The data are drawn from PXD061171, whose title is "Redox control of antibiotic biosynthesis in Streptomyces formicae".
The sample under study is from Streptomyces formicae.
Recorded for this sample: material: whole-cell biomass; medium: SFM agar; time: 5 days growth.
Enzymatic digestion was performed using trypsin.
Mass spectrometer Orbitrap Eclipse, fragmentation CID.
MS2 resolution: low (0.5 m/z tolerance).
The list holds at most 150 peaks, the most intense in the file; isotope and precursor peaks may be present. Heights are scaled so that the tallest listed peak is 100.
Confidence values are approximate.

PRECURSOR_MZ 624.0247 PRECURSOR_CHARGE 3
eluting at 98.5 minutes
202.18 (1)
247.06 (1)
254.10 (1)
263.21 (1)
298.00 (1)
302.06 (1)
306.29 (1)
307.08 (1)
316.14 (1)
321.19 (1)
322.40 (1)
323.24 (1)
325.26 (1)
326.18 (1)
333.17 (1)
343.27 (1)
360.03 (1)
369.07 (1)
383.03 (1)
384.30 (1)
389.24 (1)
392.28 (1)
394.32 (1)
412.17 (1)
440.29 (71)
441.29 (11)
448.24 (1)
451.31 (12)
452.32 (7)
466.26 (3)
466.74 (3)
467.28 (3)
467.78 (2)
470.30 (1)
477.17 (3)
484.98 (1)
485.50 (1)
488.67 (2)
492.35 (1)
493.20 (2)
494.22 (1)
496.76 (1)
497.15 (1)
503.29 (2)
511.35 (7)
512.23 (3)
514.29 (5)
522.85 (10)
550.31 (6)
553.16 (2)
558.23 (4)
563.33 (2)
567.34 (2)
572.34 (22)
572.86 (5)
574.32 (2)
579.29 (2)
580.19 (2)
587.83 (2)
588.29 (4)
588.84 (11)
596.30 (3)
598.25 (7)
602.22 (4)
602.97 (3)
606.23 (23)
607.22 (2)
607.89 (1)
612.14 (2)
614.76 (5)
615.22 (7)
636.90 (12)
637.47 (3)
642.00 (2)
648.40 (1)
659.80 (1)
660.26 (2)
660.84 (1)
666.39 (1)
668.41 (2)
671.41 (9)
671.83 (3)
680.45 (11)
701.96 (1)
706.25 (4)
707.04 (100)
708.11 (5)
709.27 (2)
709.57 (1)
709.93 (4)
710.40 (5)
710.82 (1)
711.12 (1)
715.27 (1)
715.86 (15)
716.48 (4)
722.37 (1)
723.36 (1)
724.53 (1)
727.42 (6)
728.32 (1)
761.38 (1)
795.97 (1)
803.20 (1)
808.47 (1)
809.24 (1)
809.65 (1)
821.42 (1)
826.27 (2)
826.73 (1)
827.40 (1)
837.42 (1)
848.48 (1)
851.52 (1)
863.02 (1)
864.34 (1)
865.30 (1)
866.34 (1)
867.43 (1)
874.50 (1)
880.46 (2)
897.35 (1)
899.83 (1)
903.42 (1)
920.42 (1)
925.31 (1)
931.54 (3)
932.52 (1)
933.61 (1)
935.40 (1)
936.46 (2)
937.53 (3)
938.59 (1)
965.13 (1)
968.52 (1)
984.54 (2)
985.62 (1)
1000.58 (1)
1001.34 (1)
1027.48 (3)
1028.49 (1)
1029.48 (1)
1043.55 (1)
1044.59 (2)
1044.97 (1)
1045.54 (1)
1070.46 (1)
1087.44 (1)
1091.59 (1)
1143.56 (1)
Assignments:
- 440.29: y4
- 511.35: y5
- 598.25: y6
- 727.42: y7
- 612.14: y12++
- 931.54: b6
- 1044.59: b7
- 522.85: b7++
- 572.34: b8++
- 636.90: b9++
- 680.45: b10++
- 715.86: b11++
- 671.41: b10-H2O++
- 707.04: b11-H2O++
- 441.29: y4 iso1
- 512.23: y5 iso1
- 728.32: y7 iso1
- 932.52: b6 iso1
ID: (+304.21)-VDELLGLVESAPPAR - very strong, 99%
Formula: C77[13C]7H141N19[15N]2O26
Monoisotopic mass: 1869.0532 Da
Mass error: -0.5 ppm
Explained intensity: 54%
Backbone bonds with an ion: 7 of 14
Protein: NACHT domain-containing protein (KY5_1573, A0A291Q4E5)
Organism: Streptomyces formicae
Precursor neutral mass: 1869.052 Da
Residues whose order the peaks leave open: V1-E3, L4-G6, P12-R15